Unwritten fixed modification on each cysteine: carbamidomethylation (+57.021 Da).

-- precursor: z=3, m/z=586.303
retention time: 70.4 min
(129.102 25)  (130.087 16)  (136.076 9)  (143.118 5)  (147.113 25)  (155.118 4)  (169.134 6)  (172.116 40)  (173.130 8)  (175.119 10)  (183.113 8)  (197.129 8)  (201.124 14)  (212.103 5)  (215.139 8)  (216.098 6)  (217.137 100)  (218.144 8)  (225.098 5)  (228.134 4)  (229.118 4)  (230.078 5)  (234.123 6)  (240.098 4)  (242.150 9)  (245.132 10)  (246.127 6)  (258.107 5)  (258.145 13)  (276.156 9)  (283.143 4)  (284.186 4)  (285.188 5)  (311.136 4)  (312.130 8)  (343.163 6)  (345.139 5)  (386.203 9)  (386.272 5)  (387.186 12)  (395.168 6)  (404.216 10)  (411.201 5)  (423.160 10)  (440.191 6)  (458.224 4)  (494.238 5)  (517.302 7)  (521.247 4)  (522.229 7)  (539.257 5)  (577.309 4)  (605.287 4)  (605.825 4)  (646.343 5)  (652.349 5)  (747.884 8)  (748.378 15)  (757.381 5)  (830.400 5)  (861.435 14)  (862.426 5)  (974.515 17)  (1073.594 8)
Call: MIQSSHVLSQEIQEK
P(correct): 0.99
Other candidates: nothing close
Modified residues: none; Elemental formula: C74H125N21O26S; Share of listed intensity explained: 65%; Cleavages seen: 10 of 14; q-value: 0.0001; Residues whose order the peaks leave open: M1-I2, Q3-S5, S9-Q10
Ion assignments: {"129.102": "y1-H2O", "130.087": "y1-NH3", "147.113": "y1", "173.130": "int LS-CO", "183.113": "int LS-H2O", "201.124": "int LS", "216.098": "int QS", "217.137": "a2", "225.098": "int SH", "240.098": "int QE-H2O", "242.150": "int IQ", "245.132": "b2", "258.107": "int QE", "258.145": "y2-H2O", "276.156": "y2", "312.130": "int SSH", "345.139": "int SQE", "386.203": "y3-H2O", "387.186": "y3-NH3", "404.216": "y3", "411.201": "int SSHV", "440.191": "int QSSH", "458.224": "int LSQE", "517.302": "y4", "605.825": "y10++", "646.343": "y5", "747.884": "y13-H2O++", "748.378": "y13-NH3++", "757.381": "y6-NH3", "861.435": "y7", "974.515": "y8", "1073.594": "y9"}

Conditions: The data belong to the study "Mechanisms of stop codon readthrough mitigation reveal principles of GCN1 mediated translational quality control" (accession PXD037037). Species in the dataset: Caenorhabditis elegans and Homo sapiens. Cleavage enzyme: trypsin. Fragmentation by HCD; spectra measured on Q Exactive HF.